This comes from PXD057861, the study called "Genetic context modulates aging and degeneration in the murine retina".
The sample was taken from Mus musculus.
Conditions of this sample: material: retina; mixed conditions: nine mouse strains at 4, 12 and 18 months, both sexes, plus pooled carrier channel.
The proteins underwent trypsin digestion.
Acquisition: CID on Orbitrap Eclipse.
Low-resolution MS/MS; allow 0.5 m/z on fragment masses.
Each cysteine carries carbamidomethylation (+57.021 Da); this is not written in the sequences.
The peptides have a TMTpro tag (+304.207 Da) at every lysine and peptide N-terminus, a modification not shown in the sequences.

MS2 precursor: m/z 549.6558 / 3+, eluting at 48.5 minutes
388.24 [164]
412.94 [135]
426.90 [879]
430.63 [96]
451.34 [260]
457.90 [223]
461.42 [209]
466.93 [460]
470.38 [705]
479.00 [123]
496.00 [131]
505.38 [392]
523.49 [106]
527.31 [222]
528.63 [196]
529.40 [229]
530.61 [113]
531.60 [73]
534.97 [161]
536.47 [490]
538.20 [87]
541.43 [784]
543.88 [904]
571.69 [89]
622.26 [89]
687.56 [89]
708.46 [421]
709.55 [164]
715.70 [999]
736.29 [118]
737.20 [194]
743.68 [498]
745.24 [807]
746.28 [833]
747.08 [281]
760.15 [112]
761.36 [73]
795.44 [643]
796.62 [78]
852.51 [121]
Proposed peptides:
#1 SIPIHSCPK	very high
Mods: only the fixed ones
Formula: C61[13C]14H125N15[15N]4O19S
Calculated mass: 1645.9471 Da
Cleavages seen: 6 of 8
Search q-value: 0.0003
Source protein: Optineurin (Optn, Q8K3K8)
Taxon: Mus musculus
Identified fragments: 451.34 y1; 708.46 y3; 795.44 y4; 466.93 y5^2; 523.49 y6^2; 505.38 b2; 852.51 b5; 426.90 b5^2; 470.38 b6^2; 457.90 y5-H2O^2; 461.42 b6-H2O^2; 543.88 p-H2O^3; 709.55 y3 M+1; 796.62 y4 M+1